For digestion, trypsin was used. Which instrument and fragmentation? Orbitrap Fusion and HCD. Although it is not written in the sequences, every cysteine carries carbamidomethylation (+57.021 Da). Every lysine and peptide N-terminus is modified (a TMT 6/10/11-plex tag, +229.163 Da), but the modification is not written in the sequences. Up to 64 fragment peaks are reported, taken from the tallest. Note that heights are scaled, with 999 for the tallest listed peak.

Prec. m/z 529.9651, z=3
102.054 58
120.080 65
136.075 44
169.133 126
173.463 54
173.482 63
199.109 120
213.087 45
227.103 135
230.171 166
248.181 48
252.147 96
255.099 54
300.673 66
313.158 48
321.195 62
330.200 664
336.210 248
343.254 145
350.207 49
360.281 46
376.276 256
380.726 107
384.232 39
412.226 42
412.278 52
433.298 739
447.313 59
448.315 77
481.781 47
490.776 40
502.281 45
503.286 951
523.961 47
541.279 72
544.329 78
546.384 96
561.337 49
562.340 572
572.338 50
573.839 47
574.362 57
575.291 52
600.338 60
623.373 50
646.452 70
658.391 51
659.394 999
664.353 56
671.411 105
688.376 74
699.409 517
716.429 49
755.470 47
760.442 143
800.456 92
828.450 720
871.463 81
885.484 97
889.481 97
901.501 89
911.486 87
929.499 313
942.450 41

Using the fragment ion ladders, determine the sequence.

Neutral precursor mass: 1586.873 Da, from m/z 529.9651 at charge 3+.

y ions, from the C-terminus, starting at water plus a proton (19.018):
y1 376.276: +357.258 = K(+229.16)
y2 433.298: +57.022 = G
y3 562.340: +129.042 = E
y4 659.394: +97.054 = P
y5 760.442: +101.048 = T
y6 889.481: +129.039 = E
From the last y ion to the intact peptide (MH+): 698.40 = a gap (residues unknown)

Take a proton (1.007) as the start and read the b series from the N-terminus:
b1 343.254: +342.247 = L/I with the terminal +229.16
b2 503.286: +160.032 = C(+57.02)
b3 600.338: +97.052 = P
b4 699.409: +99.071 = V
b5 828.450: +129.041 = E
b6 929.499: +101.049 = T

Peptide match ICPVETPEGK; calc. mass 1586.874 Da. The ladders do not distinguish L from I.

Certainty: very high
Assigned peaks:
376.276 → y1
433.298 → y2
562.340 → y3
659.394 → y4
330.200 → y4^2+
760.442 → y5
380.726 → y5^2+
889.481 → y6
343.254 → b1
503.286 → b2
600.338 → b3
699.409 → b4
828.450 → b5
929.499 → b6
544.329 → y3-H2O
321.195 → y4-H2O^2+
911.486 → b6-H2O
572.338 → a3
671.411 → a4
800.456 → a5
901.501 → a6
523.961 → p-H2O^3+
199.109 → internal-TP
227.103 → internal-PE
102.054 → immonium E
230.171 → intact tag